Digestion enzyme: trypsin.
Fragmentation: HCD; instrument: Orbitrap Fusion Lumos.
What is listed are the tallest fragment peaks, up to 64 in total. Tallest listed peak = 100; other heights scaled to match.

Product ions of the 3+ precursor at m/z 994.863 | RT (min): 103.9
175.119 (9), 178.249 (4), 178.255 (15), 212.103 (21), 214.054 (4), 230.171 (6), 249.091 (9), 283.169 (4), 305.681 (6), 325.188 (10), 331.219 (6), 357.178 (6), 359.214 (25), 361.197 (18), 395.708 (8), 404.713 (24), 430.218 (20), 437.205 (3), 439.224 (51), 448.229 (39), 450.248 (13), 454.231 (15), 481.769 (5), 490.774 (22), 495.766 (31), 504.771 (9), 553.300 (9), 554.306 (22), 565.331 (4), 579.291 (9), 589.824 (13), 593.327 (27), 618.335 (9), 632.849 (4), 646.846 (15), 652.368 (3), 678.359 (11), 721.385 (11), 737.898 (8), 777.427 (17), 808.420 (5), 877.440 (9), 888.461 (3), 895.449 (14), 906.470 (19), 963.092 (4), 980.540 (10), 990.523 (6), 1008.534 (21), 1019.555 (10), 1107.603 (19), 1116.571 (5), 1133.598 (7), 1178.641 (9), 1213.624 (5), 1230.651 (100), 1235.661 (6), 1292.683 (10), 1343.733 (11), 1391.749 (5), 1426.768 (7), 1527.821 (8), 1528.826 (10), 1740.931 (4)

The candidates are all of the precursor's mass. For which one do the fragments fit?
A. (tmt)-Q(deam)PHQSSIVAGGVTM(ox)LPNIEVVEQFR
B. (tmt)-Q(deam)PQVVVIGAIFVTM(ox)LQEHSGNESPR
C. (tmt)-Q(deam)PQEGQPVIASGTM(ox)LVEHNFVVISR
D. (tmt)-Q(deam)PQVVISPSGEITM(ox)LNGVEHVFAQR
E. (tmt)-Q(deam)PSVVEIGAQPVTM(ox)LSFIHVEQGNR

A fits best. Ion matches (b and y): 29 for A, 2 for B, 3 for C, 2 for D and 2 for E.

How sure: 0.99
Fragment ions: 175.119 y_1 | 212.103 PN internal | 230.171 whole tag | 249.091 TM(ox) internal | 325.188 LPN internal | 331.219 a_1 | 357.178 NIE internal | 359.214 b_1 | 361.197 b_4²⁺ | 395.708 b_5-H2O²⁺ | 404.713 b_5²⁺ | 439.224 b_6-H2O²⁺ | 448.229 b_6²⁺ | 450.248 y_3 | 454.231 PNIE internal | 495.766 b_7-H2O²⁺ | 504.771 b_7²⁺ | 553.300 PNIEV internal | 554.306 b_8²⁺ | 565.331 a_3 | 579.291 y_4 | 589.824 b_9²⁺ | 593.327 b_3 | 618.335 b_10²⁺ | 646.846 b_11²⁺ | 652.368 PNIEVV internal | 678.359 y_5 | 721.385 b_4 | 737.898 b_13-H2O²⁺ | 777.427 y_6 | 808.420 b_5 | 877.440 b_6-H2O | 888.461 y_7-H2O | 895.449 b_6 | 906.470 y_7 | 980.540 a_7 | 990.523 b_7-H2O | 1008.534 b_7 | 1019.555 y_8 | 1107.603 b_8 | 1116.571 y_9-NH3 | 1133.598 y_9 | 1178.641 b_9 | 1213.624 y_10-NH3 | 1230.651 y_10 | 1235.661 b_10 | 1292.683 b_11 | 1343.733 y_11 | 1391.749 b_12 | 1426.768 y_12-CH4SO | 1527.821 y_13-CH4SO | 1528.826 y_13-CH4SO iso1 | 1740.931 y_16-CH4SO